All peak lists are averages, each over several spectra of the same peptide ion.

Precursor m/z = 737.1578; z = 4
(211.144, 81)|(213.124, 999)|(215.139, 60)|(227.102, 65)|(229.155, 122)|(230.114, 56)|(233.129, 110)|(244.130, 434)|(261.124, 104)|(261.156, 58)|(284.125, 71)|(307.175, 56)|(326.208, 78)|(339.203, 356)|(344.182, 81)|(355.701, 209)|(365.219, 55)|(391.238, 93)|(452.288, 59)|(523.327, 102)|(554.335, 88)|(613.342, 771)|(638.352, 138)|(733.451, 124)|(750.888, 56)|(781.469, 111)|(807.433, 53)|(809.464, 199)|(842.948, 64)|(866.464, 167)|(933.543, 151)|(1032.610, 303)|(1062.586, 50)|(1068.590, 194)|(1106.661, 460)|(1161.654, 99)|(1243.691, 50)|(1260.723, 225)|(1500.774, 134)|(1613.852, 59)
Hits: {"TRLGANPVPLQ[+0.9840]LAIGAEEHFTGVVDLVK": 0.90}
Chemical formula: C133H217N35O40 | Calculated mass: 2944.6022 Da | Protein match: Elongation factor G (fusA, P0A6M8) | Location: 160-187
Ion assignments: {"1500.77": "y14", "750.89": "y14^2", "1613.85": "y15", "807.43": "y15^2", "842.95": "y16^2", "613.34": "b6", "307.18": "b6^2", "355.70": "b7^2", "809.46": "b8", "229.16": "y2-NH3", "781.47": "a8"}

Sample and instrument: Sample source (organism): Escherichia coli. The fragments were produced by HCD.